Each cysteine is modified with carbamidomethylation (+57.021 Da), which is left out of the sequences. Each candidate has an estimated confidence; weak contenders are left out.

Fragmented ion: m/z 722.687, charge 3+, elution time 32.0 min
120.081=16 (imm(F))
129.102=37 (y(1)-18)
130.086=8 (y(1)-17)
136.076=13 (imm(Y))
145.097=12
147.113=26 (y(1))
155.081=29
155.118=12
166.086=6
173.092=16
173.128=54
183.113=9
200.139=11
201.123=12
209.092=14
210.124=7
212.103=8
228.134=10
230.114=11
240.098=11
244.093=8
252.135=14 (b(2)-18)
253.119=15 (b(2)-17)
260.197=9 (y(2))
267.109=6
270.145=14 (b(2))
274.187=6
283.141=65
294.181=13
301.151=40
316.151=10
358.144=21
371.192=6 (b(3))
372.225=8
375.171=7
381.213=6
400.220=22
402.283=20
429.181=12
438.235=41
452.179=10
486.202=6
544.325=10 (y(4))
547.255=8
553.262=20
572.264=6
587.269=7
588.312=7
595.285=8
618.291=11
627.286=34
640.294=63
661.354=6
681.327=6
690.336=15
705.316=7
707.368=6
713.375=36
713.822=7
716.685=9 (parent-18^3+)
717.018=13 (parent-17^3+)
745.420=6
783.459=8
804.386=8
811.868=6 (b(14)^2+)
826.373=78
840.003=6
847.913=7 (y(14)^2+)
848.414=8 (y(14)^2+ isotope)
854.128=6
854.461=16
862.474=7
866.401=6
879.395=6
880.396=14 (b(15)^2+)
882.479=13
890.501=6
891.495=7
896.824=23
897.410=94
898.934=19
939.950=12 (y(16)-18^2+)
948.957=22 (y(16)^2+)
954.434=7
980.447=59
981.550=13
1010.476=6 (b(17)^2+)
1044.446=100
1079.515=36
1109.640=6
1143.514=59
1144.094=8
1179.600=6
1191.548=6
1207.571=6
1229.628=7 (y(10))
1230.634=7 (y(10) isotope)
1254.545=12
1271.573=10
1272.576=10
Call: (+26.02)-DKTTSSQYGDELRDHFLK [speculative, 35%]
Observed mass: 2165.039 Da

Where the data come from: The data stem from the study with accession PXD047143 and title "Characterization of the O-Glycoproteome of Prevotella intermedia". This sample is of Prevotella intermedia ATCC 25611 = DSM 20706 origin. The sample: strain: ATCC 25611. Protein cleavage by trypsin. MS instrument: Orbitrap Fusion Lumos.